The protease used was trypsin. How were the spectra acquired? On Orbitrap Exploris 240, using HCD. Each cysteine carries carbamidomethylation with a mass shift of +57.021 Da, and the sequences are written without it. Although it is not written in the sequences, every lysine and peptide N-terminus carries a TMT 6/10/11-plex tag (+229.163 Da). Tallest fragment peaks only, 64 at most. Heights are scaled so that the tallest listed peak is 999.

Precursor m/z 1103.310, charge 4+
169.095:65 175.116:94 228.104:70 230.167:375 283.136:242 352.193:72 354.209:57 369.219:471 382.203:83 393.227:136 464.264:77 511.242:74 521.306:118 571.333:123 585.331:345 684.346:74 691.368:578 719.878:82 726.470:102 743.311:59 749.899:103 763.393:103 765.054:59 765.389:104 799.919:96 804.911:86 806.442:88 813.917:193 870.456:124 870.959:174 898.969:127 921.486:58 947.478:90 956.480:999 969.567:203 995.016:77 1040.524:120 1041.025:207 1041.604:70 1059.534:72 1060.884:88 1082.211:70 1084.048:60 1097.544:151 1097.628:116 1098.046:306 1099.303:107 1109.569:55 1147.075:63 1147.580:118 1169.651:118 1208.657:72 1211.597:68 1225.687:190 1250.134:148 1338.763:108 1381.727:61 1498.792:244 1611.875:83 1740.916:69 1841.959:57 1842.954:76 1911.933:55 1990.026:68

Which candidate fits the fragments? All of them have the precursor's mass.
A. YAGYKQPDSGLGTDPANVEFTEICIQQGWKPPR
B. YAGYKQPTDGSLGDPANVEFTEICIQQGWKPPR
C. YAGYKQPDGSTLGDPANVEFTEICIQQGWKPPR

C
Matches (b and y ions) = 34 for A, 33 for B and 37 for C.

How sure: 0.99
Marked peaks: 169.095 is int PA, 175.116 is y1, 230.167 is intact tag, 283.136 is int PAN, 352.193 is y3-NH3, 369.219 is y3, 382.203 is int PANV, 393.227 is b1, 464.264 is b2, 511.242 is int PANVE, 521.306 is b5 2+, 585.331 is b6 2+, 684.346 is b4, 691.368 is b8 2+, 719.878 is b9 2+, 726.470 is y4, 749.899 is y10 2+, 763.393 is b10 2+, 804.911 is b11-H2O 2+, 806.442 is y11 2+, 813.917 is b11 2+, 870.456 is b12 2+, 870.959 is y12 2+, 898.969 is b13 2+, 921.486 is y13 2+, 947.478 is b14-H2O 2+, 956.480 is b14 2+, 969.567 is y6, 995.016 is y14 2+, 1040.524 is b16 2+, 1041.025 is b16 2+ isotope, 1041.604 is b5, 1059.534 is y15 2+, 1097.544 is b17 2+, 1097.628 is y7, 1098.046 is b17 2+ isotope, 1147.075 is b18 2+, 1147.580 is b18 2+ isotope, 1169.651 is b6, 1208.657 is y8-NH3, 1211.597 is b19 2+, 1225.687 is y8, 1250.134 is y19 2+, 1338.763 is y9, 1381.727 is b8, 1498.792 is y10, 1611.875 is y11, 1740.916 is y12, 1841.959 is y13, 1842.954 is y13 isotope